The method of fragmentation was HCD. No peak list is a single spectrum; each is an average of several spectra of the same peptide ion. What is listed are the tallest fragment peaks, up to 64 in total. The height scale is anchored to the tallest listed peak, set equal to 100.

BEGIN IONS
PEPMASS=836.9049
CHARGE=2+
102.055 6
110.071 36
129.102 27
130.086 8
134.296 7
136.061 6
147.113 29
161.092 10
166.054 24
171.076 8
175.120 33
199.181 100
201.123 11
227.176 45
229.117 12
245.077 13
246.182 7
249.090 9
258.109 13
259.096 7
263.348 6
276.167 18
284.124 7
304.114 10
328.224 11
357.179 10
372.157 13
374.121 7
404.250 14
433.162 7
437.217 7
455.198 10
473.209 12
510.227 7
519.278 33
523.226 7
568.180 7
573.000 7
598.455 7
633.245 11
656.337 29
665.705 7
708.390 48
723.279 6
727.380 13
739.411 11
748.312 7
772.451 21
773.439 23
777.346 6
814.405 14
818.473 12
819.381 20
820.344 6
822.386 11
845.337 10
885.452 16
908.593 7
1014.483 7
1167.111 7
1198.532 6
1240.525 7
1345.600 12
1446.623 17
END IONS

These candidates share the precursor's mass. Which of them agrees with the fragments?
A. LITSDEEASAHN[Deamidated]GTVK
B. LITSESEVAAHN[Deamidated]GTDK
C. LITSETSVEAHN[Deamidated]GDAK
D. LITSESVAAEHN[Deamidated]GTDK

A: LITSDEEASAHN[Deamidated]GTVK. Count of matched b and y ions: 13 for A, 5 for B, 5 for C and 5 for D.

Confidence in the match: almost certain, 99%
Interpreted peaks:
147.113 y1
246.182 y2
404.250 y4
519.278 y5
656.337 y6
727.380 y7
814.405 y8
885.452 y9
1014.483 y10
1345.600 y13
1446.623 y14
227.176 b2
328.224 b3
129.102 y1-H2O
130.086 y1-NH3
199.181 a2
201.123 internal TV
245.077 internal DE
259.096 internal EE
304.114 internal TSD
374.121 internal DEE
433.162 internal TSDE
102.055 imm E
110.071 imm H